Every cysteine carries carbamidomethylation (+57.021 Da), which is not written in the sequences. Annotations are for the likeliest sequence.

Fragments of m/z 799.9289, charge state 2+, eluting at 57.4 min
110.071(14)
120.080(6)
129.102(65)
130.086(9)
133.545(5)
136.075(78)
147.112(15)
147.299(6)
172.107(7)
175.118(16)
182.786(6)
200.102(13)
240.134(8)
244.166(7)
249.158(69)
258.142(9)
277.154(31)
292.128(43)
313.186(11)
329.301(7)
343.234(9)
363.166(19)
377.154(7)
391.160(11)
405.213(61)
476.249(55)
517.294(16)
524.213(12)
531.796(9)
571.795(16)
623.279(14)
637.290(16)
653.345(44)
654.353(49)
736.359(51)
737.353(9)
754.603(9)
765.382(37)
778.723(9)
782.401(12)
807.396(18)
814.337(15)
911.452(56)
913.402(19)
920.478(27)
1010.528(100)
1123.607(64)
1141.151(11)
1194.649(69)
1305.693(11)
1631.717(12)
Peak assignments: 147.112 -> y1 | 517.294 -> y4 | 654.353 -> y5 | 782.401 -> y6 | 911.452 -> y7 | 1010.528 -> y8 | 1123.607 -> y9 | 1194.649 -> y10 | 277.154 -> b2 | 405.213 -> b3 | 476.249 -> b4 | 129.102 -> y1-H2O | 130.086 -> y1-NH3 | 258.142 -> y2-NH3 | 765.382 -> y6-NH3 | 1305.693 -> y11-NH3 | 653.345 -> y11-NH3^2+ | 249.158 -> a2 | 172.107 -> internal QA-CO | 200.102 -> internal QA | 292.128 -> internal YQ | 313.186 -> internal QAI | 363.166 -> internal YQA | 110.071 -> imm. H | 136.075 -> imm. Y
Top hit: LYQAIVEQHEIQK
Confidence: 99%
Modifications: none
Elemental formula: C72H115N19O22
Calculated monoisotopic mass: 1597.8464 Da
Share of listed intensity explained: 74%
Bonds covered: 9 of 12
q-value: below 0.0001
Measured neutral mass: 1597.843 Da
Order taken from the database: L1-Y2, E10-Q12

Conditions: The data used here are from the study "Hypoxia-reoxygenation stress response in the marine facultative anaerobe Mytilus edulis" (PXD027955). organism=Mytilus edulis. Sample conditions: material: digestive gland mitochondria; extract: phosphoprotein enrichment; treatment: normoxic control. Digest: trypsin. The instrument in this experiment was Q Exactive.